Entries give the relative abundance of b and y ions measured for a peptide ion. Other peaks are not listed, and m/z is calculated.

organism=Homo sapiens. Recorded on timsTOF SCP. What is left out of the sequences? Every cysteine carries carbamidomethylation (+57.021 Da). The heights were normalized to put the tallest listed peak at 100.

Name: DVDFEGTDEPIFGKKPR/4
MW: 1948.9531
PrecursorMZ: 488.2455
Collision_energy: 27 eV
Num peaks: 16
272.172 26 y2
330.130 47 b3
366.729 43 y6++
400.267 41 y3
423.271 58 y7++
471.798 100 y8++
477.198 40 b4
536.319 57 y9++
585.383 41 y5
593.833 41 y10++
663.262 50 b6
672.867 57 y12++
732.452 41 y6
737.388 42 y13++
845.536 24 y7
942.588 43 y8

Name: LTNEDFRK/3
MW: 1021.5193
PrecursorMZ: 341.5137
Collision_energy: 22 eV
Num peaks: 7
225.645 88 y3++
450.282 51 y3
455.225 100 y7++
458.225 43 b4
565.309 69 y4
694.352 91 y5
808.395 27 y6

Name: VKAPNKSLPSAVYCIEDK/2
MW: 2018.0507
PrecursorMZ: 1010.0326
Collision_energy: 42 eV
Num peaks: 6
391.182 68 y3
638.398 56 b6
664.297 72 y5
827.360 71 y6
838.515 42 b8
1084.498 100 y9

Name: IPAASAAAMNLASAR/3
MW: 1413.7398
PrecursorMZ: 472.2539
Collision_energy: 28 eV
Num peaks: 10
282.181 7 b3
333.188 100 y3
353.218 8 b4
404.225 44 y4
440.250 64 b5
511.287 51 b6
517.309 95 y5
582.325 31 b7
631.352 30 y6
653.362 34 b8

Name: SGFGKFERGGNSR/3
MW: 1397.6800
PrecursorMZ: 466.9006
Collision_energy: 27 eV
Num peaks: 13
323.673 32 y6++
376.194 14 y3
388.194 25 y7++
433.215 8 y4
461.728 28 y8++
490.237 33 y5
525.776 49 y9++
554.286 100 y10++
569.275 17 b11++
612.791 20 b12++
627.821 28 y11++
646.338 14 y6
656.331 25 y12++

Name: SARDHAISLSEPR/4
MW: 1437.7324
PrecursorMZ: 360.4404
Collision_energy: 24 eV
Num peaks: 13
272.172 62 y2
284.135 69 b5++
315.178 46 b3
319.654 37 b6++
376.196 83 b7++
401.214 6 y3
419.712 29 b8++
430.204 66 b4
488.246 33 y4
567.263 100 b5
638.300 66 b6
751.385 58 b7
838.417 23 b8